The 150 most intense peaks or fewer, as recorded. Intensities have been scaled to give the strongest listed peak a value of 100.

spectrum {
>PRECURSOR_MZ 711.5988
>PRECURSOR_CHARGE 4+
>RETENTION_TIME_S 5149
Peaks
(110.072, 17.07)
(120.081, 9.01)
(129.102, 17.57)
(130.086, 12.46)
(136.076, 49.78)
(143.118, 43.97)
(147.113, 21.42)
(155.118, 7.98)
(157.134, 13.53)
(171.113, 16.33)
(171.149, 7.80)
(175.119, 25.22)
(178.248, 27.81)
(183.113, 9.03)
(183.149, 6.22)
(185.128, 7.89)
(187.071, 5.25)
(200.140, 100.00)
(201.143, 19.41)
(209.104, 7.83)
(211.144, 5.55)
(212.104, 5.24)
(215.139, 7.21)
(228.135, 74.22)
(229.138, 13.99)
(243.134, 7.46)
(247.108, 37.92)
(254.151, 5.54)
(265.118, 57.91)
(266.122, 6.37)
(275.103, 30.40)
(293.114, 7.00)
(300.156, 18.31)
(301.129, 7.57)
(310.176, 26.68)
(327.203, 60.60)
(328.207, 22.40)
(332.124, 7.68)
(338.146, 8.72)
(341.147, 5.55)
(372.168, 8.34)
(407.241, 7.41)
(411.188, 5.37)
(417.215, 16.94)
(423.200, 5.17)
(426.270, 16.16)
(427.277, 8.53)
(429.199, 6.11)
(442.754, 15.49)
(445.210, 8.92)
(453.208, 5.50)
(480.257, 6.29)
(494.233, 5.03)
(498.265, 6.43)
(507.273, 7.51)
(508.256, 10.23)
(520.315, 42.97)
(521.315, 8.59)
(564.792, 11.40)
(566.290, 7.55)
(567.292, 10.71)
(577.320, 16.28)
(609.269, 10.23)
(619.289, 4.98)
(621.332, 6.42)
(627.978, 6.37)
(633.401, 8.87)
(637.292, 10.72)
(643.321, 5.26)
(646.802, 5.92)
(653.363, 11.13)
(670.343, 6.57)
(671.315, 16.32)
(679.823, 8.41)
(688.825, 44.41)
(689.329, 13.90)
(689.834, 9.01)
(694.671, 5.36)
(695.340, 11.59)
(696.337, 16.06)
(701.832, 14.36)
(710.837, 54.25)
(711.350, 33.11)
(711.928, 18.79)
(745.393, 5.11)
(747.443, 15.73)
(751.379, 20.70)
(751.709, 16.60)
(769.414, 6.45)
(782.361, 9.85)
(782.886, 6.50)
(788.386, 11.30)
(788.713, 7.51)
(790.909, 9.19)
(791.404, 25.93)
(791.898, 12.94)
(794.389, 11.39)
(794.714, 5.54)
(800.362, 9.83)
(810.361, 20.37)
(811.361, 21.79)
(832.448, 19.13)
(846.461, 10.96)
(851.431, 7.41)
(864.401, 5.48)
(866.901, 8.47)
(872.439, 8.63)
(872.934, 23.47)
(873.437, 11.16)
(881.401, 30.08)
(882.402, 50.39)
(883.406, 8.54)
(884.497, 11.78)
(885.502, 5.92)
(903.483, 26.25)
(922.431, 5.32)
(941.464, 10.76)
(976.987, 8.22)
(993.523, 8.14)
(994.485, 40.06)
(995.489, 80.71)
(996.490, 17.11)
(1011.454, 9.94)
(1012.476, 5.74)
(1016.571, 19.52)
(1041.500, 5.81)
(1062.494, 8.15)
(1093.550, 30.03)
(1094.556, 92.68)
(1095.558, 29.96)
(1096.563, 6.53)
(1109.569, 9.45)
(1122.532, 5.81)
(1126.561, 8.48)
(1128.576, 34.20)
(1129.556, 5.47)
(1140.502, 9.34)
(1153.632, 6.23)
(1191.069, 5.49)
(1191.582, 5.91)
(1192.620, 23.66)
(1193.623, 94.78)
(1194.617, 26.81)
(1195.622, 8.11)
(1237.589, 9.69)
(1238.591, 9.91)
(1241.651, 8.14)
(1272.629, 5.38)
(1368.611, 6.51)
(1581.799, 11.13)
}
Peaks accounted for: immonium H (110.072), y(1)-H2O (129.102), y(1)-NH3 (130.086), immonium Y (136.076), y(1) (147.113), a(2) (265.118), a(2) 13C (266.122), b(2)-H2O (275.103), b(2) (293.114), int. GLE (300.156), y(2) (310.176), b(3)-H2O (332.124), int. EAH (338.146), int. PNE (341.147), int. AHY (372.168), int. EGIE (429.199), y(7)^2+ (442.754), b(4)-H2O (445.210), y(8)-H2O^2+ (498.265), y(8)^2+ (507.273), y(4) (520.315), y(4) 13C (521.315), y(9)^2+ (564.792), y(10)^2+ (621.332), y(15)^3+ (627.978), y(5) (633.401), b(12)-H2O^2+ (671.315), y(17)^3+ (694.671), y(6) (747.443), y(19)^3+ (751.379), y(19)^3+ 13C (751.709), y(13)-NH3^2+ (782.886), y(13)^2+ (791.404), y(13)^2+ 13C (791.898), y(20)^3+ (794.389), y(14)^2+ (872.934), y(14)^2+ 13C (873.437), y(7) (884.497), y(7) 13C (885.502), y(15)^2+ (941.464), y(16)^2+ (976.987), y(17)^2+ (1041.500), y(19)^2+ (1126.561), y(9) (1128.576), y(20)^2+ (1191.069), y(10) (1241.651), y(13) (1581.799)
Proposed peptides: {"EYGLEGIEAHYPNEIN(+0.98)EHNLPLYK": "fairly high, 90%"}
Modifications: deamidation on N16
Chemical formula: C129H187N31O42
Calculated mass: 2842.3450 Da
Backbone bonds with an ion: 17 of 23
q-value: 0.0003
Species: Moorella thermoacetica
Precursor neutral mass: 2842.366 Da
Order not shown by the fragments: E1-Y2, G3-L4, G6-I7, P12-E14, P21-L22

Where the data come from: The biological source of the sample is Moorella thermoacetica ATCC 39073. Sample details: strain: ATCC 39073. Enzyme used for proteolysis: trypsin. Which instrument and fragmentation? Orbitrap Fusion Lumos and HCD.